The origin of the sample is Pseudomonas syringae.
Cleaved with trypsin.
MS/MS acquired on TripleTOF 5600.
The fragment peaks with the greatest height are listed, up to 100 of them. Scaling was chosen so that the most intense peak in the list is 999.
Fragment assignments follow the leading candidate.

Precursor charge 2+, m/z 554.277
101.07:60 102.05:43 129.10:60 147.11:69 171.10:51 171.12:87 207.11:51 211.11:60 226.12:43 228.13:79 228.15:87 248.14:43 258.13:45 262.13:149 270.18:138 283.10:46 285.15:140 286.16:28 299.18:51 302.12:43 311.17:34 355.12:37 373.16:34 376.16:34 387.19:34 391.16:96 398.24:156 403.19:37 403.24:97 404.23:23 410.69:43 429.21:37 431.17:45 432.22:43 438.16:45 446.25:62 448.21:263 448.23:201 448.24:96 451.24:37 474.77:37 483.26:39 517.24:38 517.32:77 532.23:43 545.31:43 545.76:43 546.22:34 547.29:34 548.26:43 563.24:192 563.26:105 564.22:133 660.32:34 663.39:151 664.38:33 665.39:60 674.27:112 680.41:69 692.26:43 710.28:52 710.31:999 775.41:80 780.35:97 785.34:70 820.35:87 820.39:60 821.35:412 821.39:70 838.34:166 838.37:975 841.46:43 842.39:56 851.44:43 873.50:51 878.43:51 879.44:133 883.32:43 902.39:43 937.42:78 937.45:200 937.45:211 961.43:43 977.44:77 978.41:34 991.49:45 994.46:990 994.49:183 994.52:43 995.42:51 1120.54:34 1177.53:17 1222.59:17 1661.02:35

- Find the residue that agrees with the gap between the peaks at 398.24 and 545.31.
  The gap is 147.07, which matches phenylalanine (F), residue mass 147.07.

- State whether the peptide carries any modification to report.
  None.

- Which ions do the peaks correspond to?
  147.11 → y1 +K
448.23 → y3 +WD
563.24 → y4 +D
710.31 → y5 +F
838.37 → y6 +Q
937.45 → y7 +V
994.46 → y8 +G
270.18 → b3 +LGV
398.24 → b4 +Q
545.31 → b5 +F
961.43 → b8 +DWD
129.10 → y1-H2O
546.22 → y4-NH3
820.35 → y6-H2O
821.35 → y6-NH3
410.69 → y6-H2O²⁺
977.44 → y8-NH3
545.76 → precursor-NH3²⁺
228.13 → int VQ
302.12 → int DW
391.16 → int QFD
101.07 → immonium Q

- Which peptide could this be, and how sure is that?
  #1 LGVQFDWDK (confidence 0.99)

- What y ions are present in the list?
  y1, y3, y4, y5, y6, y7 and y8.

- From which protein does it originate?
  Lipid A deacylase (YA0595_05750, A0AAW4DVJ1), residues 42 to 50; it is shared, with other genes numbering 4.